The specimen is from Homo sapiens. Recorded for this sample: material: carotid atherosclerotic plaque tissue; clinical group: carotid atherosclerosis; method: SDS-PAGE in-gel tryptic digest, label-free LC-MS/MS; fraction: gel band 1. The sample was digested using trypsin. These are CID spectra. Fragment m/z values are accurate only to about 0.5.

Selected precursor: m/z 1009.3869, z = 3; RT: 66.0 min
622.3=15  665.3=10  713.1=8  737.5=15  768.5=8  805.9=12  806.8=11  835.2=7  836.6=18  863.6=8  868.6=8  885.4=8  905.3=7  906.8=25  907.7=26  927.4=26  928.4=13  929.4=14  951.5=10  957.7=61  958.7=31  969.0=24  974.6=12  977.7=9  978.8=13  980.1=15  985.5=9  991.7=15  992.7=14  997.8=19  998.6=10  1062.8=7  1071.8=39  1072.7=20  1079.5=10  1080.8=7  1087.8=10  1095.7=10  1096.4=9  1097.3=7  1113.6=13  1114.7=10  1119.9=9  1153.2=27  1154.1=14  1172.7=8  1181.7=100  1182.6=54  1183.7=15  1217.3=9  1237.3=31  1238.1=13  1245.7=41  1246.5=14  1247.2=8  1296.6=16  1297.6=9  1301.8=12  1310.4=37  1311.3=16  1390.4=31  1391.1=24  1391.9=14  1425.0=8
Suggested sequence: C[+57.0215]SC[+57.0215]EQGYEVTSDE[+57.0215]KGC[+57.0215]QDVDEC[+57.0215]ASR
Probability: 55%
Not ruled out: C[+57.0215]SC[+57.0215]EQGYEVTSD[+57.0215]EKGC[+57.0215]QDVDEC[+57.0215]ASR (confidence 15%)
Same sequence; the site is what is uncertain.
Neutral mass: 3025.139 Da
What each peak is under the best match: 1181.7 y20^2, 957.7 y16^2, 1245.7 y21^2, 1071.8 y18^2, 1310.4 y22^2, 1390.4 y23^2, 1153.2 y19^2, 927.4 y23^3, 836.6 y7, 1296.6 y11, 622.3 y5, 737.5 y6, 1113.6 b9, 805.9 y13^2, 974.6 b16^2, 1079.5 y9, 1114.7 b9 iso1, 951.5 y8, 665.3 b5, 1297.6 y11 iso1, 863.6 y14^2, 885.4 b7, 1172.7 y20-H2O^2, 713.1 y12^2